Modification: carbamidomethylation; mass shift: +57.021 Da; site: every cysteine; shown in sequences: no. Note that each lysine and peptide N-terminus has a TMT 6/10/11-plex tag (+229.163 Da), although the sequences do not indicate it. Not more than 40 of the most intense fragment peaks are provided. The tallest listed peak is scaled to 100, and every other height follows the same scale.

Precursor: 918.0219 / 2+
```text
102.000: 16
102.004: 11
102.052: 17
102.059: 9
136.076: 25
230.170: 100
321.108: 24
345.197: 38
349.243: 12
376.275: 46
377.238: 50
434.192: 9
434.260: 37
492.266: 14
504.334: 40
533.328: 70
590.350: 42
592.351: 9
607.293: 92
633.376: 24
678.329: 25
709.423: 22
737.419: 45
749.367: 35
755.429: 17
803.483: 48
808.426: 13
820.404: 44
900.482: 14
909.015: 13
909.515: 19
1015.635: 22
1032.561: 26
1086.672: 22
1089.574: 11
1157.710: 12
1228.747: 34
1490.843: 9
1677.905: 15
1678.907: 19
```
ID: DFDAAAVLGLEQK, probability 0.99
PTMs: only the fixed ones
Chemical formula: C77[13C]8H137N17[15N]2O25
Precursor error: +2.7 ppm
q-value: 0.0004
Protein: Hydrogenase formation protein HypD (hypD, A0ABX6NJH6)
Taxon: Oceanidesulfovibrio marinus
Precursor neutral mass: 1834.029 Da
Matched peaks: intact tag at 230.170, b(3) at 607.293, y(5) at 803.483, y(1) at 376.275, b(6) at 820.404, y(2) at 504.334, b(1) at 345.197, b(5) at 749.367, y(10) at 1228.747, b(8) at 1032.561, b(4) at 678.329, y(3) at 633.376, y(7) at 1015.635, y(8) at 1086.672, p-NH3(2+) at 909.515, b(2) at 492.266, p-H2O(2+) at 909.015, y(9) at 1157.710, b(9) at 1089.574, y(12) at 1490.843

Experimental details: Origin (species): Oceanidesulfovibrio marinus. Conditions of this sample: run type: fraction series; strain: CS1; material: cells. Digestion protease: trypsin. Mass spectrometer: Q Exactive Plus. Fragmentation method: HCD.